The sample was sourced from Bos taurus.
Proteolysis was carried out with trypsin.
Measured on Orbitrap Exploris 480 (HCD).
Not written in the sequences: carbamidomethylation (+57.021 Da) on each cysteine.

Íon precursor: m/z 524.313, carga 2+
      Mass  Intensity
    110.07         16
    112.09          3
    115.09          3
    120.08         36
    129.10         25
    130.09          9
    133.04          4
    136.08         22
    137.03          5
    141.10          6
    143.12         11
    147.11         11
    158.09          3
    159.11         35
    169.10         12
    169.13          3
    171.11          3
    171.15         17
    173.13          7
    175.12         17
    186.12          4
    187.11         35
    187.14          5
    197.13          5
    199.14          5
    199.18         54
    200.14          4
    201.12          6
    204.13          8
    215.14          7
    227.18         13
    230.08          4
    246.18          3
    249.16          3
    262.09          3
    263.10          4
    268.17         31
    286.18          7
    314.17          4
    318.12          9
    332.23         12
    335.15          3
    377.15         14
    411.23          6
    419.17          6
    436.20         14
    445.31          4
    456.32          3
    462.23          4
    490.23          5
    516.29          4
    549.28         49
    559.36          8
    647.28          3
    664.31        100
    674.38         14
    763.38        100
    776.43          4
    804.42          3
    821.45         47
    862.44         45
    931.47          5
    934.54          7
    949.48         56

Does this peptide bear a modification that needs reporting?
Negative.

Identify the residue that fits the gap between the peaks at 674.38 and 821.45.
They sit 147.07 apart, and that matches phenylalanine (F) (residue mass 147.07).

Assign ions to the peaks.
120.08 is imm(F), 129.10 is y1-H2O, 130.09 is y1-NH3, 147.11 is y1, 199.18 is a2, 227.18 is b2, 377.15 is internal-FDN, 411.23 is y7²⁺, 445.31 is y4, 490.23 is internal-LFDN, 559.36 is y5, 674.38 is y6, 804.42 is y7-NH3, 821.45 is y7, 934.54 is y8

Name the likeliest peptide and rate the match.
#1 ILFDNAVKK, 99%

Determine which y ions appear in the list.
y1, y4, y5, y6, y7 and y8.